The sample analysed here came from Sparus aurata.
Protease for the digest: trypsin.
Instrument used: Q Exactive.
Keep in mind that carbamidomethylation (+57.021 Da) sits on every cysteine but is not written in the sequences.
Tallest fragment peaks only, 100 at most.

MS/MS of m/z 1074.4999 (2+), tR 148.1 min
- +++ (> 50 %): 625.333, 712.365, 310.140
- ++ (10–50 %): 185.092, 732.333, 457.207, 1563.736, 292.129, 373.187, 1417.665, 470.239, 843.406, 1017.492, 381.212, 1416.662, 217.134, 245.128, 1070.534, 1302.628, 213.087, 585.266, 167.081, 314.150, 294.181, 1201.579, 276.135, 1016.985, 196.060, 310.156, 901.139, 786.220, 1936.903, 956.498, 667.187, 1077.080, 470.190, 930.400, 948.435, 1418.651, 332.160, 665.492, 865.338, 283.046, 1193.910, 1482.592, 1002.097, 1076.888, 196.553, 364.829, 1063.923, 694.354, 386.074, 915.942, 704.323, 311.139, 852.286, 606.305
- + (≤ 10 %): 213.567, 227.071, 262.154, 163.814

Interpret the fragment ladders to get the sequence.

A neutral mass of 2146.985 Da follows from the precursor at m/z 1074.4999 with charge 2+.

Starting from water plus a proton (19.018), the y series reads from the C-terminus:
y2 294.181: +275.163 = perhaps F + K (order unknown)
y3 381.212: +87.031 = S
y5 625.333: +244.121 = perhaps F + P, or L/I + M (order unknown)
y6 712.365: +87.032 = S
y7 843.406: +131.041 = M
y8 956.498: +113.092 = L/I
y9 1070.534: +114.036 = N
y10 1201.579: +131.045 = M
y11 1302.628: +101.049 = T
y12 1416.662: +114.034 = N
y13 1563.736: +147.074 = F
The whole peptide (MH+) lies 584.26 above the last y ion, matching residues not identified by this step

Take a proton (1.007) as the start and read the b series from the N-terminus:
b2 213.087: +212.080 = perhaps D + P (order unknown)
b3 310.140: +97.053 = P
b4 457.207: +147.067 = F
b5 585.266: +128.059 = Q
b6 732.333: +147.067 = F

Combined: [gap 212.080]PFQFNTMNLMS[gap 244.121]S[gap 275.163]. These steps give only the mass of each gap. Leu and Ile weigh the same, so both are written L.

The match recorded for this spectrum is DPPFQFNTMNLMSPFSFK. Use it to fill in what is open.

- DP: calculated 212.080, observed 212.080
- PF: calculated 244.121, observed 244.121
- FK: calculated 275.163, observed 275.163
Its calculated mass is 2146.986 Da, and the precursor gives 2146.985.

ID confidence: 0.99
Annotated peaks: y5 = 625.333; y6 = 712.365; b3 = 310.140; a2 = 185.092; b6 = 732.333; b4 = 457.207; y13 = 1563.736; b3-H2O = 292.129; PFQ internal = 373.187; y12 M+1 = 1417.665; PPFQ internal = 470.239; y7 = 843.406; y17²⁺ M+1 = 1017.492; y3 = 381.212; y12 = 1416.662; PF-CO internal = 217.134; PF internal = 245.128; y9 = 1070.534; y11 = 1302.628; b2 = 213.087; b5 = 585.266; SPF-H2O internal = 314.150; y2 = 294.181; y10 = 1201.579; FQ internal = 276.135; y17²⁺ = 1016.985; y8 = 956.498; b8-NH3 = 930.400; SPF internal = 332.160; y6-H2O = 694.354